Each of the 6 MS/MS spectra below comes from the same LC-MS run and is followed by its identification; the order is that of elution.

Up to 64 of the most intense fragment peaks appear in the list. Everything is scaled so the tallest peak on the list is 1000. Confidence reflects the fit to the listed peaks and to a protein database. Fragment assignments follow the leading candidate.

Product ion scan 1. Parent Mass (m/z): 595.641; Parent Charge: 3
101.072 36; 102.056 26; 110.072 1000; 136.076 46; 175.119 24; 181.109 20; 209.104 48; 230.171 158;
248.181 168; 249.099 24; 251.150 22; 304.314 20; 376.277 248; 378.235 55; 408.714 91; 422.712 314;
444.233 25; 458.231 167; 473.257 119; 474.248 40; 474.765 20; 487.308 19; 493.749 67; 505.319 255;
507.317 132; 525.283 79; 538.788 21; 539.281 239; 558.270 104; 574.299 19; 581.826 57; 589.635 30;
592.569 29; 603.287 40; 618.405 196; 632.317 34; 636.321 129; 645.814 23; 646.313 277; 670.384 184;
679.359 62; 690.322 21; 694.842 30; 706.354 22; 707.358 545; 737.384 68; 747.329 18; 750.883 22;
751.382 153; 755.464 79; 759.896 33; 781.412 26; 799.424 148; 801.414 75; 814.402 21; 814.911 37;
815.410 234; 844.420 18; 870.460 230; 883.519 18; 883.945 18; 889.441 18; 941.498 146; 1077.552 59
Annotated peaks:
- y1, 376.28
- y2, 507.32
- y3, 670.38
- y4, 799.42
- y5, 870.46
- y6, 941.50
- b3, 473.26
- b4, 636.32
- b5, 707.36
- b6, 844.42
- b6 2+, 422.71
- b7 2+, 458.23
- b8 2+, 493.75
- b9 2+, 558.27
- y4-H2O, 781.41
- a5, 679.36
- p-H2O 3+, 589.64
- int AH-CO, 181.11
- int AH, 209.10
- immonium E, 102.06
- immonium H, 110.07
- immonium Y, 136.08
- cleaved tag, 230.17
Peptide matches:
* [+229.1629]-AGDYAHAAEYMK[+229.1629] (confidence 99%)
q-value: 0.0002 | Source protein: mRNA cap guanine-N(7) methyltransferase (Rnmt, Q5U2U7) | Organism: Rattus norvegicus

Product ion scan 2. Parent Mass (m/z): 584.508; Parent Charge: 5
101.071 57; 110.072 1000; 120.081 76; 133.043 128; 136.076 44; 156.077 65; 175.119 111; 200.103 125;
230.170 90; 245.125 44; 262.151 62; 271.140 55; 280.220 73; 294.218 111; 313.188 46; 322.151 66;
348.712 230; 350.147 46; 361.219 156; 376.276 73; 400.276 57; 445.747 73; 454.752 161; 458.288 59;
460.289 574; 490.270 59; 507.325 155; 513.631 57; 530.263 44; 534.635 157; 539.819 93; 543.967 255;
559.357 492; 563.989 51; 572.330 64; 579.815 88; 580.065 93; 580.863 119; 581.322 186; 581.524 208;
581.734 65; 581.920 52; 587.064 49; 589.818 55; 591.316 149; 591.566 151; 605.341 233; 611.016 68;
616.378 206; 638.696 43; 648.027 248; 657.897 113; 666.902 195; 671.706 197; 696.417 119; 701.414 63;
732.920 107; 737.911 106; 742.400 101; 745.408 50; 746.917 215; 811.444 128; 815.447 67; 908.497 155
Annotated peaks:
- y1, 376.28
- y6 2+, 530.26
- b4 2+, 458.29
- b5 2+, 539.82
- b9 2+, 745.41
- immonium Q, 101.07
- immonium H, 110.07
- immonium C(cam), 133.04
- immonium Y, 136.08
- cleaved tag, 230.17
Peptide matches:
* [+229.1629]-EAQK[+229.1629]YPNAELAWC[+57.0215]QEEHK[+229.1629] (confidence 90%)
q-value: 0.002

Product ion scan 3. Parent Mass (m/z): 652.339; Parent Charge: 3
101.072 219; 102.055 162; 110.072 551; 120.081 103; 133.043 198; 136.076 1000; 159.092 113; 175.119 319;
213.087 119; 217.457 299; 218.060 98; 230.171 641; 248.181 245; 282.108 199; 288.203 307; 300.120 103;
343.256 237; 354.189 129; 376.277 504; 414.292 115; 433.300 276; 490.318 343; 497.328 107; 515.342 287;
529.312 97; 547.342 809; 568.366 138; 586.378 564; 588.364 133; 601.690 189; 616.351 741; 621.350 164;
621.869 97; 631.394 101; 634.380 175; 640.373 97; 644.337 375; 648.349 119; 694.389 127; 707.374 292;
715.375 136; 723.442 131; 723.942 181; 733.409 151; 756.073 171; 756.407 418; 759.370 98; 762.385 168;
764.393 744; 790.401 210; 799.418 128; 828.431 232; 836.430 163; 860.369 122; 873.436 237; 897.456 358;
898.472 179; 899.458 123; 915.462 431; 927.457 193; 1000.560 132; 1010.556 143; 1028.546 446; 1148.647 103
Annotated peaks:
- y1, 376.28
- y2, 433.30
- y3, 490.32
- y4, 547.34
- y5, 707.37
- y5 2+, 354.19
- y6, 764.39
- y7, 927.46
- b4, 616.35
- b6, 828.43
- b7, 915.46
- b8, 1028.55
- b7-H2O, 897.46
- int PDS-H2O, 282.11
- int PDS, 300.12
- immonium E, 102.06
- immonium C(cam), 133.04
- immonium Y, 136.08
- cleaved tag, 230.17
Peptide matches:
* [+229.1629]-SIGEPDSLYGC[+57.0215]GGGK[+229.1629] (confidence 99%)
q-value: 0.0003 | Source protein: Serine-protein kinase ATM (Atm, A0ABK0LQX5) | Organism: Rattus norvegicus

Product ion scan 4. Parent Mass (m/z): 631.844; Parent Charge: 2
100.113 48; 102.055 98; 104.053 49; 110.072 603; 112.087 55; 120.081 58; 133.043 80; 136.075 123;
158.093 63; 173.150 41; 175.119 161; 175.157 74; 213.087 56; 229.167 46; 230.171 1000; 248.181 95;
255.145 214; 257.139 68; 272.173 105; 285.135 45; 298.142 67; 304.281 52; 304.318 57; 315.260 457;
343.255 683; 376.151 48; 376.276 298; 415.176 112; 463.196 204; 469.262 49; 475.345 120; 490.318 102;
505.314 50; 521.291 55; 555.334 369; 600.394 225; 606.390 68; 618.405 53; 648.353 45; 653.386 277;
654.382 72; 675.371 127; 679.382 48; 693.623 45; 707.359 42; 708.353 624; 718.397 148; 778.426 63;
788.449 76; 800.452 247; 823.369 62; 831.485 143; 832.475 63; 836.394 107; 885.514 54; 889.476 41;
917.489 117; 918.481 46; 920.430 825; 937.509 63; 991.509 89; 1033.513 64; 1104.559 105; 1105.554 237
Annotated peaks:
- y1, 175.12
- y2, 272.17
- y5, 708.35
- y6, 823.37
- y7, 920.43
- b1, 343.26
- b3, 555.33
- b4, 718.40
- b5, 831.49
- b6, 991.51
- y1-NH3, 158.09
- y2-NH3, 255.15
- y3-NH3, 415.18
- a1, 315.26
- int PD, 213.09
- int PDY, 376.15
- immonium R-NH3, 112.09
- immonium C(cam), 133.04
- immonium Y, 136.08
- cleaved tag, 230.17
Peptide matches:
* [+229.1629]-LPDYIC[+57.0215]PR (confidence 99%)
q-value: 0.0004 | Source protein: RING-type E3 ubiquitin transferase (Rnf126, A0ABZ3NNE8) | Organism: Rattus norvegicus

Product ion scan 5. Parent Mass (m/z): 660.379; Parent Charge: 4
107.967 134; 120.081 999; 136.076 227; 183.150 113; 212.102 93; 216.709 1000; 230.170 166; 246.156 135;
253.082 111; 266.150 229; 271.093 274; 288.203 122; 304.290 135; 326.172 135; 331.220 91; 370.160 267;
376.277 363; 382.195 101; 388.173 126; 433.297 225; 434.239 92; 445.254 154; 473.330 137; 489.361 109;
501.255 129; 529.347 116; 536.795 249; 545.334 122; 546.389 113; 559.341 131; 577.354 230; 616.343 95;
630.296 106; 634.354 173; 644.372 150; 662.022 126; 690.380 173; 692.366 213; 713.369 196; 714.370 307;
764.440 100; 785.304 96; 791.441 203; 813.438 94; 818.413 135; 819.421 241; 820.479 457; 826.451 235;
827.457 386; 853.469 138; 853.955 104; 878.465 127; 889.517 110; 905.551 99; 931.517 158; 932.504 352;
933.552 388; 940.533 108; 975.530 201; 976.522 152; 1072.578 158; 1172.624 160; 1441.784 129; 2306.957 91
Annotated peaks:
- y2, 288.20
- y5, 529.35
- y6, 644.37
- y7, 791.44
- y8, 878.47
- y9, 975.53
- y10, 1072.58
- y10 2+, 536.80
- y17 2+, 853.47
- b1, 331.22
- b3, 577.35
- b6, 820.48
- b7, 933.55
- b3-H2O, 559.34
- int PPA, 266.15
- int PPAPA, 434.24
- immonium F, 120.08
- cleaved tag, 230.17
Peptide matches:
* [+229.1629]-TVFVSGLPPAPALSPPSFDLAGLR (confidence 90%)
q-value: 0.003 | Source protein: Mitochondrial ribosomal protein S30 (Mrps30, A0A8I6AUY4) | Organism: Rattus norvegicus

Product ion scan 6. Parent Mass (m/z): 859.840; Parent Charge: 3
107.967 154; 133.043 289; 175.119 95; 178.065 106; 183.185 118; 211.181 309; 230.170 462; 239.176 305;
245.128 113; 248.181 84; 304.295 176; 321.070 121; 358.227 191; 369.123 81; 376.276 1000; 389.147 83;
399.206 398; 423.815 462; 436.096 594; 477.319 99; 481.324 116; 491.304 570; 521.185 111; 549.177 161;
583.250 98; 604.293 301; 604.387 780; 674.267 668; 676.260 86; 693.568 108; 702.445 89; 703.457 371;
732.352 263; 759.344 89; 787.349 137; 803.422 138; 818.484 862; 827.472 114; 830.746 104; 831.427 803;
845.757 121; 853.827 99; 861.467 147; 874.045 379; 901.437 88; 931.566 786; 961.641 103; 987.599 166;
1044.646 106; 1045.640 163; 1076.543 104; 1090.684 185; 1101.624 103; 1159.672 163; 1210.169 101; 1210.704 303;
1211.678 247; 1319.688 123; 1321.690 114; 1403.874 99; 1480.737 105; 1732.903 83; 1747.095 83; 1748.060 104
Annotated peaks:
- y1, 376.28
- y3 2+, 423.82
- y4, 961.64
- y4 2+, 481.32
- y5, 1090.68
- y8, 1403.87
- y8 2+, 702.45
- y11, 1747.10
- y11 2+, 874.05
- y13 2+, 987.60
- b1, 358.23
- b3, 604.29
- b4, 732.35
- b5, 831.43
- b15 2+, 1101.62
- a5, 803.42
- p-H2O 3+, 853.83
- cleaved tag, 230.17
Peptide matches:
* [+229.1629]-QMDQVPFVSLIEDLK[+229.1629]K[+229.1629] (confidence 99%)
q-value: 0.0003 | Source protein: Kinectin 1 (Ktn1, A0A8I6A4W2) | Organism: Rattus norvegicus

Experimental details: Material from Rattus norvegicus was analysed. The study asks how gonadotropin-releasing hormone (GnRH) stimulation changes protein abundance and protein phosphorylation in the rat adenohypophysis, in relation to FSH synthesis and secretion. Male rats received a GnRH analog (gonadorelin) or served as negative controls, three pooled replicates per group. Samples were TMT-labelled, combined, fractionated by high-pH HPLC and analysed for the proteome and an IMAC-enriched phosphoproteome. Recorded for this sample: material: adenohypophysis; multiplexed conditions: negative control and GnRH (gonadorelin) treated. The proteins had been digested by trypsin. Instrument: Q Exactive HF, HCD.